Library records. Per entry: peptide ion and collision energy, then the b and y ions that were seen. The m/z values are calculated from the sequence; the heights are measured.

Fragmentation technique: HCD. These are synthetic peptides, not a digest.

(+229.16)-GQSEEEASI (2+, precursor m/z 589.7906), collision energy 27
132.102|20 "y1+",
219.134|86 "y2+",
290.171|10 "y3+",
415.250|6 "b2+",
502.282|9 "b3+",
631.325|43 "b4+",
760.367|46 "b5+",
889.410|71 "b6+",
960.447|100 "b7+",
1047.479|23 "b8+"

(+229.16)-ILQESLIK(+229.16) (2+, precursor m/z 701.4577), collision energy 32
343.254|100 "b1+",
376.276|53 "y1+",
456.338|54 "b2+",
489.360|25 "y2+",
584.397|21 "b3+",
602.444|12 "y3+",
689.476|34 "y4+",
713.440|21 "b4+",
800.472|11 "b5+",
818.518|20 "y5+",
913.556|24 "b6+",
946.577|24 "y6+",
1026.640|24 "b7+",
1059.661|61 "y7+"

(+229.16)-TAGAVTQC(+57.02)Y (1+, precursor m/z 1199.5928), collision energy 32
331.218|21 "b1+",
342.112|11 "y2+",
402.255|22 "b2+",
459.276|32 "b3+",
530.314|100 "b4+",
629.382|78 "b5+",
730.430|34 "b6+",
858.488|29 "b7+",
1018.519|15 "b8+"

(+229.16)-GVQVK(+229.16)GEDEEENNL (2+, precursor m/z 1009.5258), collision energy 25
287.192|5 "b1+",
360.188|4 "y3+",
386.260|7 "b2+",
514.319|9 "b3+",
578.858|13 "b7++",
613.387|8 "b4+",
636.372|93 "b8++",
700.893|20 "b9++",
747.316|10 "y6+",
765.414|35 "b10++",
829.935|53 "b11++",
886.957|62 "b12++",
943.978|100 "b13++",
970.645|12 "b5+",
1271.736|14 "b8+",
1405.664|6 "y10+",
1632.791|5 "y12+"

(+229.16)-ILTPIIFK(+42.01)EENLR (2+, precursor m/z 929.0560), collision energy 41
175.119|35 "y1+",
288.203|12 "y2+",
343.254|100 "b1+",
402.246|24 "y3+",
456.338|58 "b2+",
531.289|21 "y4+",
557.386|44 "b3+",
660.331|4 "y5+",
767.523|26 "b5+",
830.437|8 "y6+",
880.607|12 "b6+",
977.505|11 "y7+",
1027.675|5 "b7+",
1090.589|9 "y8+",
1203.673|2 "y9+",
1300.726|31 "y10+",
1401.774|7 "y11+",
1514.858|11 "y12+"